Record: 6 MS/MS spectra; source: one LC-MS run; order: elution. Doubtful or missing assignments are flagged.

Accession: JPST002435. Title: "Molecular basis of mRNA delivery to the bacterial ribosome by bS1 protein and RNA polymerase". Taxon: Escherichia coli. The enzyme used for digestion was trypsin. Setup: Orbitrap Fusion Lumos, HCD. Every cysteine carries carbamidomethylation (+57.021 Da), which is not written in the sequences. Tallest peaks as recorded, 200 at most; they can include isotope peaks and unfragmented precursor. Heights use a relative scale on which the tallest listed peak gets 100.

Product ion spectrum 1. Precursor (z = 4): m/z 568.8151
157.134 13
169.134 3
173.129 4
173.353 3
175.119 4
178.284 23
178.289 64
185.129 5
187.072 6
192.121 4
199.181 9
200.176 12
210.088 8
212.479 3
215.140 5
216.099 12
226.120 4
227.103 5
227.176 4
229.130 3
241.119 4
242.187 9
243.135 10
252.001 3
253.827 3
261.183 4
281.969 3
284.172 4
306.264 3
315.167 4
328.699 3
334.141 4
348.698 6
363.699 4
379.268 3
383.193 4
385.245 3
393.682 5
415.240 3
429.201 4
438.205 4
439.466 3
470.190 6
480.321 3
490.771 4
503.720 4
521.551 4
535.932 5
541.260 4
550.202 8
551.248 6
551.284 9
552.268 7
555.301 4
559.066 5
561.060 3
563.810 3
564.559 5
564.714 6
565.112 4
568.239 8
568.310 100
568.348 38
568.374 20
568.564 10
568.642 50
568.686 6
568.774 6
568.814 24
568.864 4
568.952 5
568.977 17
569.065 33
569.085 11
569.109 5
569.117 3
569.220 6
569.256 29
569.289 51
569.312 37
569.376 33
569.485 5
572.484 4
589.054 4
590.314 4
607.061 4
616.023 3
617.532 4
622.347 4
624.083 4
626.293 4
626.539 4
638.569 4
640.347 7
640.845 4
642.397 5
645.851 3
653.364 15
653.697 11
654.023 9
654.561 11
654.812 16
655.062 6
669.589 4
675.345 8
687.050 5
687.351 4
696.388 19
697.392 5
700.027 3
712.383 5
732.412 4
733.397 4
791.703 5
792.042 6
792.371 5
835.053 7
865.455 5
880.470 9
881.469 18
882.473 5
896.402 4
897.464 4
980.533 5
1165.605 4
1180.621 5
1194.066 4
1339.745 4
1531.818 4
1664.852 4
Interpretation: no peptide assigned

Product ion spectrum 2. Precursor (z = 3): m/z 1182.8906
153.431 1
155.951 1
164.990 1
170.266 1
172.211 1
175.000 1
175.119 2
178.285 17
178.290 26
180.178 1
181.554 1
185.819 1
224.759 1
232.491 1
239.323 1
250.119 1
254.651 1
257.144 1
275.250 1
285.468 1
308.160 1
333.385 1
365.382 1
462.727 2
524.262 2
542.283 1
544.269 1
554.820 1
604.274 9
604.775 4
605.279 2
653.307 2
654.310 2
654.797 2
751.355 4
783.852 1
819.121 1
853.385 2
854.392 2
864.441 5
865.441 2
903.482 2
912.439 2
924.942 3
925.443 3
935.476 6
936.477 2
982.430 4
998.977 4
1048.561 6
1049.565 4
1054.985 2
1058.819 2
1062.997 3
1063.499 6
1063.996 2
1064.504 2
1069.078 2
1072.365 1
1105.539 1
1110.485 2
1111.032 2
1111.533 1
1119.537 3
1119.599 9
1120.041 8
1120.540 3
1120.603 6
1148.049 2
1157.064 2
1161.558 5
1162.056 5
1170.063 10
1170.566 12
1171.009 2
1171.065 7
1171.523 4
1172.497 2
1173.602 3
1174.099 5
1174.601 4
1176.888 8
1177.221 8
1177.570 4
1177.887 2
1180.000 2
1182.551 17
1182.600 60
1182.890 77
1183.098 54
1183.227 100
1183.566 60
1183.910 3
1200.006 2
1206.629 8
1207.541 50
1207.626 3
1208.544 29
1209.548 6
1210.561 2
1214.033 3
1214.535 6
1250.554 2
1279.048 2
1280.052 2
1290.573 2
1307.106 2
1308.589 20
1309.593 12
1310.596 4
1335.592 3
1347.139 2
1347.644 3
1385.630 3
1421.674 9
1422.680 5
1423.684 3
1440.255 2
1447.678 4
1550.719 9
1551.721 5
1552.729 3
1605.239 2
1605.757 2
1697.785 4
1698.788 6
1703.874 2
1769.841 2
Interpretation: WQHEAVIALASPDNMNAFELTPQEAEEWYR picked at isotope +1, confident
Organism: Escherichia coli; Order taken from the database: W1-V6, P12-A17, A25-E26, W28-Y29
Assignments: p+++ 13C2 (1183.23) | p+++ 13C (1182.89) | p+++ 13C3 (1183.57) | y9 (1207.54) | y9 13C (1208.54) | y10 (1308.59) | p+++ (1182.55) | y10 13C (1309.59) | b21++ 13C (1170.57) | b21++ (1170.06) | y11 (1421.67) | y12 (1550.72) | y9++ (604.27) | b10 (1119.60) | p-NH3+++ (1176.89) | p-NH3+++ 13C (1177.22) | b20++ 13C (1120.04) | b11 (1206.63) | b21++ 13C2 (1171.07) | b9 (1048.56) | y9 13C2 (1209.55) | b8 (935.48) | y20++ 13C (1214.54) | y13 13C (1698.79) | b10 13C (1120.60) | b19++ 13C (1063.50) | y12 13C (1551.72) | y11 13C (1422.68) | b21-NH3++ (1161.56) | b21-NH3++ 13C (1162.06) | b7 (864.44) | b6 (751.36) | b9 13C (1049.57) | y10 13C2 (1310.60) | y13 (1697.79) | y9++ 13C (604.78) | y7 (982.43) | b17++ 13C (925.44) | b20++ (1119.54) | y20++ (1214.03) | b17++ (924.94) | b19++ (1063.00) | b11 13C (1207.63) | y11 13C2 (1423.68) | y12 13C2 (1552.73) | b24++ 13C (1347.64) | b20++ 13C2 (1120.54) | y3 (524.26) | b7 13C (865.44) | b8 13C (936.48) | b19++ 13C3 (1064.50) | y9 13C3 (1210.56) | y8 (1110.49) | y6 (853.39) | y9++ 13C2 (605.28) | y10++ (654.80) | b24++ (1347.14) | b19++ 13C2 (1064.00) | y1 (175.12) | y10-H2O (1290.57) | b20-NH3++ (1111.03) | y4 13C (654.31) | y6 13C (854.39) | y4 (653.31) | b20-NH3++ 13C (1111.53)

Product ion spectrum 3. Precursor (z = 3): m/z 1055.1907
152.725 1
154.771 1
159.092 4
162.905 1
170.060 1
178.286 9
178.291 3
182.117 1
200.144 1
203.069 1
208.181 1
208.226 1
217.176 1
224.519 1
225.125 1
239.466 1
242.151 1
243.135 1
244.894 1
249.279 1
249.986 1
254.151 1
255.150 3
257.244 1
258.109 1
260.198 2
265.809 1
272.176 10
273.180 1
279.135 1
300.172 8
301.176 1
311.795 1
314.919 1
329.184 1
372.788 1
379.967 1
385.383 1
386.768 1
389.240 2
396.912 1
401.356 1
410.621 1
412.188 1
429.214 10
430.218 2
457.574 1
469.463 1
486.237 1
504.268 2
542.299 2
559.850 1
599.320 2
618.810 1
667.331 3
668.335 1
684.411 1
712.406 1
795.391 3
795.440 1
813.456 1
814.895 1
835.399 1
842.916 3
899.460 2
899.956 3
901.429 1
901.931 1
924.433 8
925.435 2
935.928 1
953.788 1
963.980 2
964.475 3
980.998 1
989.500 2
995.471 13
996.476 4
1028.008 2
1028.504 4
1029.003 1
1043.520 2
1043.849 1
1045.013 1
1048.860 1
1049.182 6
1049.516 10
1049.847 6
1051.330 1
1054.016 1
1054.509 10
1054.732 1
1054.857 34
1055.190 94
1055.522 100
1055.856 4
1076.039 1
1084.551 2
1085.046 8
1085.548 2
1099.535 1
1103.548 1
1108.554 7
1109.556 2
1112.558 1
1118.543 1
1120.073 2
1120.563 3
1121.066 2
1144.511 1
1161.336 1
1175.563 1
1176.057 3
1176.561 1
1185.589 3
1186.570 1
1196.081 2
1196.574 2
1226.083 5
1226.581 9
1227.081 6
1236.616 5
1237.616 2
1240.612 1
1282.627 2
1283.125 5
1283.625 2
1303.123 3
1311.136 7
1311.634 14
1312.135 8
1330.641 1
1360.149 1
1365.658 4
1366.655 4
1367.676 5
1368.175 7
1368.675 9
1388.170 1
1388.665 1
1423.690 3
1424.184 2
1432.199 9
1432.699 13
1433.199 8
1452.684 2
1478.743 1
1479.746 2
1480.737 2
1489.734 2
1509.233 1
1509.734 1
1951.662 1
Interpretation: WLELGLTDEEKQNQLEQLAEQYDELK picked at isotope +1, probable
Organism: Escherichia coli; Order taken from the database: W1-L2, D8-E10, K11-Q14, L25-K26
Assignments: p+++ 13C2 (1055.52) | p+++ 13C (1055.19) | p+++ (1054.86) | y22++ 13C (1311.63) | y8 (995.47) | y24++ 13C (1432.70) | p-NH3+++ 13C (1049.52) | b3 (429.21) | a2 (272.18) | y24++ (1432.20) | y23++ 13C2 (1368.68) | y20++ 13C (1226.58) | y22++ 13C2 (1312.14) | b18++ 13C (1085.05) | y7 (924.43) | y24++ 13C2 (1433.20) | b2 (300.17) | y9 (1108.55) | y23++ 13C (1368.18) | y22++ (1311.14) | p-NH3+++ (1049.18) | p-NH3+++ 13C2 (1049.85) | y20++ 13C2 (1227.08) | y23++ (1367.68) | y10 (1236.62) | y21++ 13C (1283.13) | y20++ (1226.08) | y8 13C (996.48) | b17++ 13C (1028.50) | p+++ 13C3 (1055.86) | immonium W (159.09) | y11 (1365.66) | y11 13C (1366.66) | b14++ (842.92) | y6 (795.39) | y24-NH3++ (1423.69) | y5 (667.33) | y19++ 13C (1176.06) | b15++ 13C (899.96) | b16++ 13C (964.48) | y24-NH3++ 13C (1424.18) | y21++ (1282.63) | y10 13C (1237.62) | b18++ 13C2 (1085.55) | y21++ 13C2 (1283.63) | b18++ (1084.55) | b4 (542.30) | b15++ (899.46) | y4 (504.27) | y7 13C (925.44) | b17++ (1028.01) | y9 13C (1109.56) | b16++ (963.98) | y3 (389.24) | b3 13C (430.22) | y25-H2O++ (1479.75) | y2 (260.20) | b19++ (1120.07) | b5 (599.32) | y19++ 13C2 (1176.56) | LE internal (243.14) | b6 (712.41) | b18-NH3++ (1076.04) | p-H2O+++ (1048.86) | b17++ 13C2 (1029.00) | y19++ (1175.56) | b7-H2O (795.44) | b10 (1186.57) | y12 (1478.74) | b7 (813.46) | EQ internal (258.11) | y5 13C (668.34) | y10++ (618.81) | a2 13C (273.18) | b2 13C (301.18) | a6 (684.41) | y17-NH3++ (1045.01) | LE-H2O internal (225.13) | QL internal (242.15)

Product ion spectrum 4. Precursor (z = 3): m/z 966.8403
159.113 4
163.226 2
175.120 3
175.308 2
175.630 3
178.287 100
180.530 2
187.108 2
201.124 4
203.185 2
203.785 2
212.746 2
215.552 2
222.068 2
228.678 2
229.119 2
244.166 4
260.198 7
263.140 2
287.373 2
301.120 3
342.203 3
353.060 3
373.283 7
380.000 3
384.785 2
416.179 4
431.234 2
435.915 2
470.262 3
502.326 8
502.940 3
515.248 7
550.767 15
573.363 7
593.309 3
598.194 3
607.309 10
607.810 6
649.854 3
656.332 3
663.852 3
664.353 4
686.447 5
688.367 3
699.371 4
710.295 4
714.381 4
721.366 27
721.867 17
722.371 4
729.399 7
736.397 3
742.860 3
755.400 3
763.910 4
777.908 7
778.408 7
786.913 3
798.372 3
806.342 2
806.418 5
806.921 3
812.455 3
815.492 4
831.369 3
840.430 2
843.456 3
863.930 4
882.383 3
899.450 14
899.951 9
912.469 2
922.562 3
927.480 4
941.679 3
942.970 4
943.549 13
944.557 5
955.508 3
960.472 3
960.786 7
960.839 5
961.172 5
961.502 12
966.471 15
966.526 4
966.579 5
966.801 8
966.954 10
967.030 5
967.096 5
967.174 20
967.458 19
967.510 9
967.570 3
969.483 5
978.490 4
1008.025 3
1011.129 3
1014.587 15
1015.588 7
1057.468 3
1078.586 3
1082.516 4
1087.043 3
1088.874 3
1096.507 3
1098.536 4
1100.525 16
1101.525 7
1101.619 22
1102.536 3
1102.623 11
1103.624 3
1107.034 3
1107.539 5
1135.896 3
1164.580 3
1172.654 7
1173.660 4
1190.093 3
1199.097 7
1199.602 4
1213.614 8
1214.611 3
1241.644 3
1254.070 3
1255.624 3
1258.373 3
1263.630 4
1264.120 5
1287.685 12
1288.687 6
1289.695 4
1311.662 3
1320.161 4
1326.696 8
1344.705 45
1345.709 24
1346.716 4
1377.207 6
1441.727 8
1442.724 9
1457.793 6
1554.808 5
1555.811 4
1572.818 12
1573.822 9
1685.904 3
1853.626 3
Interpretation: unassigned

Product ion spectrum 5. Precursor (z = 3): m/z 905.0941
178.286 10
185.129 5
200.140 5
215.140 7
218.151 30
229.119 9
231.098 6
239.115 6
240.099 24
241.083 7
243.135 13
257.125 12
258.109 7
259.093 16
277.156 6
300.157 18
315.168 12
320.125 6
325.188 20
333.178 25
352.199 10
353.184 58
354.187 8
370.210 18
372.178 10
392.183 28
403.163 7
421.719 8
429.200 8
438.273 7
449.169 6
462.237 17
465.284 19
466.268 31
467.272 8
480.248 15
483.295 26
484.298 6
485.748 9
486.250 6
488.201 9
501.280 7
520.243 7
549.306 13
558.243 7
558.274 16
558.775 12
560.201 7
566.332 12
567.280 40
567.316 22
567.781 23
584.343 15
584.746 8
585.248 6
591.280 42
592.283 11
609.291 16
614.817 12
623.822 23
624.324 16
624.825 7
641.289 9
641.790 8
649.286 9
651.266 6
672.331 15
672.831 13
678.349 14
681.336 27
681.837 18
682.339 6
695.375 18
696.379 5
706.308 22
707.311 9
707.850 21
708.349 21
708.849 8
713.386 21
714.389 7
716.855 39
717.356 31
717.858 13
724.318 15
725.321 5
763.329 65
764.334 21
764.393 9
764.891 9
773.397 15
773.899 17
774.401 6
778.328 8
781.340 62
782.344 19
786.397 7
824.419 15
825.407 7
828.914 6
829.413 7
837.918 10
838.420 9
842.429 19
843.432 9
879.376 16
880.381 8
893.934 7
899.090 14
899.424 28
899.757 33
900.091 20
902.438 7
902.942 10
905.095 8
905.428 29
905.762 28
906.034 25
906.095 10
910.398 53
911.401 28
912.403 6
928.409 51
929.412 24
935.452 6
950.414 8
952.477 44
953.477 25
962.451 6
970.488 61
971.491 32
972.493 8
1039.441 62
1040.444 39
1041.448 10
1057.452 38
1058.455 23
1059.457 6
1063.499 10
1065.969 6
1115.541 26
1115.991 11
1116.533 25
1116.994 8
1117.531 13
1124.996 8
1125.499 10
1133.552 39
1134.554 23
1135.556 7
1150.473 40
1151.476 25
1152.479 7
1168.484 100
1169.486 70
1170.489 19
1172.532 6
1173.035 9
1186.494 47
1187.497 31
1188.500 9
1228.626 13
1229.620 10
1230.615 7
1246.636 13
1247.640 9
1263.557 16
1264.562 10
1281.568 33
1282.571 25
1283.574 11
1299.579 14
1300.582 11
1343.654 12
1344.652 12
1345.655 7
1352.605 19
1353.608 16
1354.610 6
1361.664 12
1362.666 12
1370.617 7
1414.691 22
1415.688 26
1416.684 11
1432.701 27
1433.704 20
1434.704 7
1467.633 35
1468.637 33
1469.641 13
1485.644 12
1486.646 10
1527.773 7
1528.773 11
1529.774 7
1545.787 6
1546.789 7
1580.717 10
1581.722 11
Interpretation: unknown

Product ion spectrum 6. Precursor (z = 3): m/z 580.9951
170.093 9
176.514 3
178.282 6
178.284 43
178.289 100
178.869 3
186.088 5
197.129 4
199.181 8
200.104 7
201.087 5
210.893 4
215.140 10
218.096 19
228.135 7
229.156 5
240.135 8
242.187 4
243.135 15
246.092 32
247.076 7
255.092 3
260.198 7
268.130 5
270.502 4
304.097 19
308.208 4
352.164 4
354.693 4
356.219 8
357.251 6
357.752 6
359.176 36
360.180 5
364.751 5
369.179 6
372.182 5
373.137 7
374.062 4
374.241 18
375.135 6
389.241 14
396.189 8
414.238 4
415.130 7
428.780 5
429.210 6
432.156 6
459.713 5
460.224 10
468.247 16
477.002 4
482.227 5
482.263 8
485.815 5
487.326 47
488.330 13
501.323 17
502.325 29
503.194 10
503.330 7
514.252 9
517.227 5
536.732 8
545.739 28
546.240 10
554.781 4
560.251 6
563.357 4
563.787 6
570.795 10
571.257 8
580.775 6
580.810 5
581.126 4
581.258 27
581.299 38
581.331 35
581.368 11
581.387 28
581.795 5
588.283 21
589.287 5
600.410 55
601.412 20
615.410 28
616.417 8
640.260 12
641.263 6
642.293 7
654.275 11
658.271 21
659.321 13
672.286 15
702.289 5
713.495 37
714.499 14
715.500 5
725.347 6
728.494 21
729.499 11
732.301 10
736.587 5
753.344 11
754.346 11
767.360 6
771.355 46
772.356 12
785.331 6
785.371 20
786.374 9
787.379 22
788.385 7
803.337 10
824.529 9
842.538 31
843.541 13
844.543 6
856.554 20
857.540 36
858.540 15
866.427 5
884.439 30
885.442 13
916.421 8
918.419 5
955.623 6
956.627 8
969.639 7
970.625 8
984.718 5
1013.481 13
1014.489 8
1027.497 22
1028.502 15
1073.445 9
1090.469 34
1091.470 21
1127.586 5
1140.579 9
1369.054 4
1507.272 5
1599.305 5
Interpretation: no reliable match